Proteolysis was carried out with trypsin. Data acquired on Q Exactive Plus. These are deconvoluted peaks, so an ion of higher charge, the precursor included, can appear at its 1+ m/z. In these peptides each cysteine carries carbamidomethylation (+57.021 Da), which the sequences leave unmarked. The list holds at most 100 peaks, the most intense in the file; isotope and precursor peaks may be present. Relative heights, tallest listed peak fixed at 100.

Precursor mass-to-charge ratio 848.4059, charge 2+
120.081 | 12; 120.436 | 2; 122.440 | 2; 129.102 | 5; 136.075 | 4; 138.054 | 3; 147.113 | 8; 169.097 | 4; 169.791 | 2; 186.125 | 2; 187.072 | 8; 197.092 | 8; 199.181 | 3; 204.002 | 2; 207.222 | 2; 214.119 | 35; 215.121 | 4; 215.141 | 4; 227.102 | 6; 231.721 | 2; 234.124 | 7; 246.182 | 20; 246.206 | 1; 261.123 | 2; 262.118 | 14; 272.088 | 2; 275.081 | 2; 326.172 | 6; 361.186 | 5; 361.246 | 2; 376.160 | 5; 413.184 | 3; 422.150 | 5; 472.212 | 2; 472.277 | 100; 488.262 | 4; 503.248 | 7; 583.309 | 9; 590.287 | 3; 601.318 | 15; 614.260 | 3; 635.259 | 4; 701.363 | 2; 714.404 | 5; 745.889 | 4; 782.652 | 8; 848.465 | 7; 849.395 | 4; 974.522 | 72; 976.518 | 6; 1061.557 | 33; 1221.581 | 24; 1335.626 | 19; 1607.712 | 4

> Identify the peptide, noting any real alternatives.
VNFNCSPYLEPEVK
Reliability: 99%

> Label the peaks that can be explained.
147.113 y1, 246.182 y2, 472.277 y4, 601.318 y5, 714.404 y6, 974.522 y8, 1061.557 y9, 1221.581 y10, 1335.626 y11, 214.119 b2, 361.186 b3, 635.259 b5, 129.102 y1-H2O, 583.309 y5-H2O, 197.092 b2-NH3, 186.125 a2, 227.102 internal EP, 234.124 internal NF-CO, 261.123 internal PY, 262.118 internal NF, 275.081 internal NC, 326.172 internal PEV, 376.160 internal NFN, 422.150 internal FNC, 503.248 internal PYLE, 120.081 F immonium, 136.075 Y immonium, 215.121 b2 13C

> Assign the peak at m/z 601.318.
m/z 601.318 = y5; the last 5 residues (EPEVK), charge 1+.